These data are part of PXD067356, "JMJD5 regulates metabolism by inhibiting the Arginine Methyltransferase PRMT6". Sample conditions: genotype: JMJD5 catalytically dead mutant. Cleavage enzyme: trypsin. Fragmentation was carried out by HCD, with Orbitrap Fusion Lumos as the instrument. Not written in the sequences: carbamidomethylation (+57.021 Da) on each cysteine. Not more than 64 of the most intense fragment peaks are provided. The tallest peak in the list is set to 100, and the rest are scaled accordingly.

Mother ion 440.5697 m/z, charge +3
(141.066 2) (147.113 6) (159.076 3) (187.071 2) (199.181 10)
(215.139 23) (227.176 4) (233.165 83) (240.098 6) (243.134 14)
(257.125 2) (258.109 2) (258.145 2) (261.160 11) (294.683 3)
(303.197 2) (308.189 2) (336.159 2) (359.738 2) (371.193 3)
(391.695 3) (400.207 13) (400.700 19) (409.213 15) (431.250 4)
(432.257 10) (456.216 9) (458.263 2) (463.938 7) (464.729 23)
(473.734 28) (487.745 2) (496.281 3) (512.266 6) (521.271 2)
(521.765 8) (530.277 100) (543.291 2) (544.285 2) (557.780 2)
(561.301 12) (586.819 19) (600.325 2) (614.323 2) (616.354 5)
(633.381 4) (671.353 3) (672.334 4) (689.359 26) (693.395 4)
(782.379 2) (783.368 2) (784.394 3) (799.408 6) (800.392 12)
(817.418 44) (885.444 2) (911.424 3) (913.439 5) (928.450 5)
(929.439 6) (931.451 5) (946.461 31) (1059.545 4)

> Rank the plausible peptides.
1) FILEQQEREK (0.99)

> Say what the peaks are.
  147.11 y1
  199.18 internal-IL-CO
  215.14 internal-LE-CO
  227.18 internal-IL
  233.17 a2
  240.10 internal-EQ-H2O
  243.13 internal-LE
  257.13 internal-QQ
  258.11 internal-EQ
  258.15 y2-H2O
  261.16 b2
  371.19 internal-LEQ
  400.21 y6-H2O^2+
  400.70 y6-NH3^2+
  409.21 y6^2+
  432.26 y3
  464.73 y7-H2O^2+
  473.73 y7^2+
  521.27 y8-H2O^2+
  521.77 y8-NH3^2+
  530.28 y8^2+
  543.29 y4-H2O
  561.30 y4
  586.82 y9^2+
  614.32 b5-NH3
  671.35 y5-H2O
  672.33 y5-NH3
  689.36 y5
  799.41 y6-H2O
  800.39 y6-NH3
  817.42 y6
  928.45 y7-H2O
  929.44 y7-NH3
  946.46 y7
  1059.55 y8

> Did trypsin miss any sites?
1 skipped, after R8.

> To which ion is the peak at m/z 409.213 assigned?
You are looking at y6^2+ at m/z 409.213, which corresponds to the last 6 residues (QQEREK), charge 2+.